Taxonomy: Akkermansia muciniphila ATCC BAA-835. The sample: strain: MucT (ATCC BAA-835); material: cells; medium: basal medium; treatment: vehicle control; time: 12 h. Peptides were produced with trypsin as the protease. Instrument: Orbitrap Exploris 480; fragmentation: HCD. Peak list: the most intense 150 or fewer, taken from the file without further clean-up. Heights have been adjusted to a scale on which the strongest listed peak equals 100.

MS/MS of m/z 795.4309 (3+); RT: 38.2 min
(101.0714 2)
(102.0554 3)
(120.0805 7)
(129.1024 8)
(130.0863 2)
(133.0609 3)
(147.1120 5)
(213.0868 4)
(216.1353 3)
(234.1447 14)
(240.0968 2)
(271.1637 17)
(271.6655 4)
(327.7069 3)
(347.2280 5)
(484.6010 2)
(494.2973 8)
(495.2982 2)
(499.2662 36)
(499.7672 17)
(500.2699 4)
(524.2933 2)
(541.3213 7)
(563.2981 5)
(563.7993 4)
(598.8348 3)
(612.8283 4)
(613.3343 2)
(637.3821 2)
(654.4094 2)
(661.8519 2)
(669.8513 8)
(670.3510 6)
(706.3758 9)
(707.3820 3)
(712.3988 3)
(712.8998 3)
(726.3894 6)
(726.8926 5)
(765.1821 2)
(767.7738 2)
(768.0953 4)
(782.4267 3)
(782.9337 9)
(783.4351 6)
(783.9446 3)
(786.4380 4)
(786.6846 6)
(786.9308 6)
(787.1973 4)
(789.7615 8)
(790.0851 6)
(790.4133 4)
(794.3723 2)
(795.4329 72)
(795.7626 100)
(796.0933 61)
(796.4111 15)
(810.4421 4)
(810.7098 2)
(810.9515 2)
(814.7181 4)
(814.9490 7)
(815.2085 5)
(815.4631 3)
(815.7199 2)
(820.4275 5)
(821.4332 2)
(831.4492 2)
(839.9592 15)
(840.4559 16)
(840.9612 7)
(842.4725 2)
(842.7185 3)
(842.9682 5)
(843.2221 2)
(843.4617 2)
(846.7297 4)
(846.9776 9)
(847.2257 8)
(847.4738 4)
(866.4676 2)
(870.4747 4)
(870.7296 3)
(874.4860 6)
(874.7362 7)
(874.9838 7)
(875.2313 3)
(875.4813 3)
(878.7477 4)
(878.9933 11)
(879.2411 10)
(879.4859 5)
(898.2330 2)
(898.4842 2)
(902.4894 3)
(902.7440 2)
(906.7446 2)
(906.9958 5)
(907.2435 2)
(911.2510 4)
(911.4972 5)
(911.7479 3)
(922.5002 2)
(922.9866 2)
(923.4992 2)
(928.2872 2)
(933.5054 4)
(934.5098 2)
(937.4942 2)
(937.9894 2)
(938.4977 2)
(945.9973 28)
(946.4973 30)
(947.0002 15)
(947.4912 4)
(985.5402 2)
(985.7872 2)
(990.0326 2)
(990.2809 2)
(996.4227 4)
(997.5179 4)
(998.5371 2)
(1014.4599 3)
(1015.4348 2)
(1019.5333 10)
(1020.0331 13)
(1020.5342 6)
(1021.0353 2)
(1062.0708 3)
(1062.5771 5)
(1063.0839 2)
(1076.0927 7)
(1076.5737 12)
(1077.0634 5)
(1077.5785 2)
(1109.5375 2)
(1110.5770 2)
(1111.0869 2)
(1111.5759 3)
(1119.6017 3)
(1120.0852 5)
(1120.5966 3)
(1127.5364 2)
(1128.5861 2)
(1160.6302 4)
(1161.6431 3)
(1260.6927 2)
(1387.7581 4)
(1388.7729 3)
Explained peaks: precursor^3+ isotope 795.7626, precursor^3+ 795.4329, precursor^3+ 2nd isotope 796.0933, b8^2+ 499.2662, b16^2+ isotope 946.4973, b16^2+ 945.9973, b4^2+ 271.1637, b8^2+ isotope 499.7672, b14^2+ isotope 840.4559, b14^2+ 839.9592, b16^2+ 2nd isotope 947.0002, y2 234.1447, b17^2+ isotope 1020.0331, b17^2+ 1019.5333, b13^2+ 782.9337, y6 706.3758, y4 494.2973, y1-H2O 129.1024, precursor-NH3^3+ 789.7615, b11^2+ 669.8513, b4 541.3213, F immonium 120.0805, b14^2+ 2nd isotope 840.9612, b13^2+ isotope 783.4351, b17^2+ 2nd isotope 1020.5342, b12^2+ 726.3894, b11^2+ isotope 670.3510, y1 147.1120, b12^2+ isotope 726.8926, b9^2+ 563.2981, y7 820.4275, y3 347.2280, y10 1160.6302, b10^2+ 612.8283, b8 997.5179, b9^2+ isotope 563.7993, y12 1387.7581, b8^2+ 2nd isotope 500.2699, int PD 213.0868, y8 933.5054, b4^2+ isotope 271.6655, y2-H2O 216.1353, y6 isotope 707.3820, b19^2+ 1119.6017, y10 isotope 1161.6431, b5^2+ 327.7069, y12 isotope 1388.7729, y1-NH3 130.0863, b19-H2O^2+ isotope 1111.0869, Q immonium 101.0714, b10^2+ isotope 613.3343, b5-NH3 637.3821, y7 isotope 821.4332, b5 654.4094, b16-NH3^2+ 937.4942, b16-NH3^2+ 2nd isotope 938.4977, b16-NH3^2+ isotope 937.9894, y8 isotope 934.5098, b4-NH3 524.2933, y4 isotope 495.2982, b14-NH3^2+ 831.4492, b19-H2O^2+ 1110.5770, b17^2+ 3rd isotope 1021.0353
Likeliest peptide: RRLDIPMDQVNLLNPDFLSK
Confidence in the match: secure
Formula: C105H174N30O31S; Calculated monoisotopic mass: 2383.2682 Da; Mass error: +1.1 ppm; Bonds covered: 13 of 19; Protein: Small ribosomal subunit protein bS18 (Amuc_0094, B2ULP5); Location: 24-43; Species: Akkermansia muciniphila; Residues the ladder does not order: R1-D4, P6-D8, P15-D16